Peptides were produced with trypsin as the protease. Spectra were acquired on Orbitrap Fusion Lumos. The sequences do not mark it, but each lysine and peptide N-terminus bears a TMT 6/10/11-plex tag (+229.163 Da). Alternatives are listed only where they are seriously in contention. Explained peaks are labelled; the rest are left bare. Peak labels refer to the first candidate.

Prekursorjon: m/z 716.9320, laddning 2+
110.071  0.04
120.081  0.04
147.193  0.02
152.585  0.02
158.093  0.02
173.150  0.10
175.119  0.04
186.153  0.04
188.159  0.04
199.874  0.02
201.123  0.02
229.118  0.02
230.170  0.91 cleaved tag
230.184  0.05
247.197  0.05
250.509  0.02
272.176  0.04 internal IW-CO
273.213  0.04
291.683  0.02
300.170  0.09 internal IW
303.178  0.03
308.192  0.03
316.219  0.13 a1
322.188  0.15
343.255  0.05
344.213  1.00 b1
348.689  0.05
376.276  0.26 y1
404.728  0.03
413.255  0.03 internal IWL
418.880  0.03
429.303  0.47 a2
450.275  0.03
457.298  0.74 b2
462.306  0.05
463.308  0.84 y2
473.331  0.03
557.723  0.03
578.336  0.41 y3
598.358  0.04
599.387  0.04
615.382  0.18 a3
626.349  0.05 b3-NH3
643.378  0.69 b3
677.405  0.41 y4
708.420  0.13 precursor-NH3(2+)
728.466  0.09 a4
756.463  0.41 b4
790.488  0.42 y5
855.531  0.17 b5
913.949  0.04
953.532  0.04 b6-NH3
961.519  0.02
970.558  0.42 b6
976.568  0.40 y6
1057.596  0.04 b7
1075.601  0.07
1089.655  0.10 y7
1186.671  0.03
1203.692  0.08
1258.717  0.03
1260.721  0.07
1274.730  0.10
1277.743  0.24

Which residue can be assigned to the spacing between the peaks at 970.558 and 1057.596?
The gap equals 87.038 and corresponds to serine (S), which has a residue mass of 87.032.

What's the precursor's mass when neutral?
Subtract 1.00728 from the m/z and multiply the result by 2: 1431.849 Da.

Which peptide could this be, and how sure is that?
NIWLVDSK, 99%